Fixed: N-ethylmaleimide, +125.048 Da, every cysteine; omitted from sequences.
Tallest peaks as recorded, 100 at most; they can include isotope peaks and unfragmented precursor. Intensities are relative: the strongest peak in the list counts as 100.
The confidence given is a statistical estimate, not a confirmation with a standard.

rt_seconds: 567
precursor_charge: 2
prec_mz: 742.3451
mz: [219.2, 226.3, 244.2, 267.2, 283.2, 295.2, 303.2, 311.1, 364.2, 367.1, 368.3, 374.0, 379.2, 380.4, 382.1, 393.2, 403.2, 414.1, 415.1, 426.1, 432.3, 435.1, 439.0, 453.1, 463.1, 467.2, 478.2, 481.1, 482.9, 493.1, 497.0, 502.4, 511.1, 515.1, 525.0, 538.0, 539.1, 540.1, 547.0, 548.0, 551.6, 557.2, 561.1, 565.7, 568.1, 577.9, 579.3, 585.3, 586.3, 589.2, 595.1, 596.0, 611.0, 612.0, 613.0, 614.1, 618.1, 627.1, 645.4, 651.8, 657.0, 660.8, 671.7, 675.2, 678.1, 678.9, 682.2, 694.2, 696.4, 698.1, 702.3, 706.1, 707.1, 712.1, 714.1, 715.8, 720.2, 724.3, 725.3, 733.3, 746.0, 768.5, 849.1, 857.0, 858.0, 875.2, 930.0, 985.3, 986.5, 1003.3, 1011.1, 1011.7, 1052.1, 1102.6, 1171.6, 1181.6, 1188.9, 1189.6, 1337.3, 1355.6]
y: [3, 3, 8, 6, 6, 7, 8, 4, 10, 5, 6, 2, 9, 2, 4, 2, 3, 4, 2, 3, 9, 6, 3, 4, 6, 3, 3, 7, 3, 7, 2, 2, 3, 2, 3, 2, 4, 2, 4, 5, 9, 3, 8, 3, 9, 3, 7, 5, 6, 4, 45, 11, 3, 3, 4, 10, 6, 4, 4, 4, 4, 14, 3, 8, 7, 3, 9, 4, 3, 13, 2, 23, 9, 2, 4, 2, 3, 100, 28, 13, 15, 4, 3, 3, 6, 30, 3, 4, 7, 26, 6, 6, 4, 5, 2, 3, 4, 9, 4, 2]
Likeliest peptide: YMSVQEANEERK, probability 99%
Modified residues: none
Monoisotopic mass: 1482.6773 Da
Mass error: -1.1 ppm
Intensity explained: 33%
Backbone bonds with an ion: 11 of 11
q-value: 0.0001
Precursor neutral mass: 1482.676 Da
Order not shown by the fragments: none
Fragment assignments:
y2 +RK 303.2
y3 +E 432.3
y4 +E 561.1
y5 +N 675.2
y6 +A 746.0
y7 +E 875.2
y8 +Q 1003.3
y9(2+) +V 551.6
y10 +S 1189.6
y10(2+) 595.1
y11(2+) +M 660.8
b3 +YMS 382.1
b4 +V 481.1
b11 1337.3
y3-H2O 414.1
y8-H2O 985.3
b3-H2O 364.2
b4-H2O 463.1
b6-H2O 720.2
a4 453.1
prec-H2O(2+) 733.3

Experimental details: The digesting enzyme was trypsin. Run on Orbitrap Fusion Lumos, fragmented with CID. Expect fragment mass errors of up to 0.5 m/z.